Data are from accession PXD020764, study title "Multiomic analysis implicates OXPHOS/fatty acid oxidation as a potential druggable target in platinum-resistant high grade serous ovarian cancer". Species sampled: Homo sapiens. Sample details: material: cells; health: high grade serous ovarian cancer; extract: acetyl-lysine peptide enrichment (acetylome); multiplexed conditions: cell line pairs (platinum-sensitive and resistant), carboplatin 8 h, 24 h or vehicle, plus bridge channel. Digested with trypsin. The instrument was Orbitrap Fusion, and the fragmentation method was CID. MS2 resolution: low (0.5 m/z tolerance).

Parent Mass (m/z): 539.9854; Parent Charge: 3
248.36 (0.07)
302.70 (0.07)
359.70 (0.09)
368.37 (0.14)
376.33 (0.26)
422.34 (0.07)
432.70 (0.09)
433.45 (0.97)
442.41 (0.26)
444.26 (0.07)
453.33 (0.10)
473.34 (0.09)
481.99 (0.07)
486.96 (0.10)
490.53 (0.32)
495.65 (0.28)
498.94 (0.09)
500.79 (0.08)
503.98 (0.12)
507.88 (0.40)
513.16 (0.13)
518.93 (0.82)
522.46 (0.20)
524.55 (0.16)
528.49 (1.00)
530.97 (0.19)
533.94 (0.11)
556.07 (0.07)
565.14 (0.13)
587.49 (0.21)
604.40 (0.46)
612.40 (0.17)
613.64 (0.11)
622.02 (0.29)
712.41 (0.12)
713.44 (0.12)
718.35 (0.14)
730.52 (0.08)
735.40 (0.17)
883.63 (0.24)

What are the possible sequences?
1. [TMT6plex]-LTPATK[Acetyl]MNNK[TMT6plex] 0.99

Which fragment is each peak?
376.33	y(1)
490.53	y(2)
604.40	y(3)
735.40	y(4)
368.37	y(4)++
453.33	y(5)++
503.98	y(6)++
444.26	b(2)
612.40	b(4)
883.63	b(6)
442.41	b(6)++
507.88	b(7)++
565.14	b(8)++
622.02	b(9)++
473.34	y(2)-NH3
433.45	b(6)-H2O++
498.94	b(7)-H2O++
556.07	b(8)-H2O++

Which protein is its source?
AT-rich interactive domain-containing protein 1A (ARID1A, O14497), residues 975 to 984.

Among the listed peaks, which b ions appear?
b2, b4, b6, b7, b8 and b9.